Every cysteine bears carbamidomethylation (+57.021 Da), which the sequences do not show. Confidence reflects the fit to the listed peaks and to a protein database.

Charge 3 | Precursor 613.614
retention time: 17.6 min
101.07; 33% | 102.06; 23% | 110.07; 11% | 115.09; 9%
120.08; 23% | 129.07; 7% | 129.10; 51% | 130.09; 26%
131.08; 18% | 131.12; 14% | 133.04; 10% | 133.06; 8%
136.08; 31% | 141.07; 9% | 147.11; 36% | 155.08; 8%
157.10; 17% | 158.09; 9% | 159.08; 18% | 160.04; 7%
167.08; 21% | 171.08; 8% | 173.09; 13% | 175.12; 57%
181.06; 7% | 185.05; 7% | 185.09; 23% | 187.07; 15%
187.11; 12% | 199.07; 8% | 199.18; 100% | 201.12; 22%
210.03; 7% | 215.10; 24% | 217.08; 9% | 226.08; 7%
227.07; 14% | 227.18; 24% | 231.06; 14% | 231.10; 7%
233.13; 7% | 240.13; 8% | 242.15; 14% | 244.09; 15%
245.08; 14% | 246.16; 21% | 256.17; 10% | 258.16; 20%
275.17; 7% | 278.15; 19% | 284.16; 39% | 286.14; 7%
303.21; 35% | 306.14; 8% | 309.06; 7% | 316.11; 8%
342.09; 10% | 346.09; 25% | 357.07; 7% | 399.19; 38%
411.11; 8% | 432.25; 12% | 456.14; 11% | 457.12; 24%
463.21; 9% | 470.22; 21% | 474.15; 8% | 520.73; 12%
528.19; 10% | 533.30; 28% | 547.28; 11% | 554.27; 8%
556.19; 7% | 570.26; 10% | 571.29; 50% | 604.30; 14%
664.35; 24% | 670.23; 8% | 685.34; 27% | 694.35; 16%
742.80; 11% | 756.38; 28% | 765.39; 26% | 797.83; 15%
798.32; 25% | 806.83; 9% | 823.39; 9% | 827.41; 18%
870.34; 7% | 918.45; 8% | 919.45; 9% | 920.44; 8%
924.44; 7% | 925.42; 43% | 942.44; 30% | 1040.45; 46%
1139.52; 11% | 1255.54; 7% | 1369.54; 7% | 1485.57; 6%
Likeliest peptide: ILQDDDVDCTMTEKR
Posterior probability: 99%
PTMs: only the fixed ones | Share of listed intensity explained: 35% | Species: Homo sapiens | Order not shown by the fragments: none
Fragment assignments: Q immonium at 101.07; E immonium at 102.06; C(cam) immonium at 133.04; y1-NH3 at 158.09; y1 at 175.12; a2 at 199.18; b2 at 227.18; y2 at 303.21; DDD internal at 346.09; y3 at 432.25; y7 2+ at 463.21; QDDD internal at 474.15; y8 2+ at 520.73; y4 at 533.30; y9 2+ at 570.26; y5 at 664.35; y12 2+ at 742.80; y6 at 765.39; y13-H2O 2+ at 797.83; y13-NH3 2+ at 798.32; y13 2+ at 806.83; y7 at 925.42; y8 at 1040.45; y9 at 1139.52

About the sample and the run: The analysed material came from Homo sapiens. Acquired with HCD fragmentation.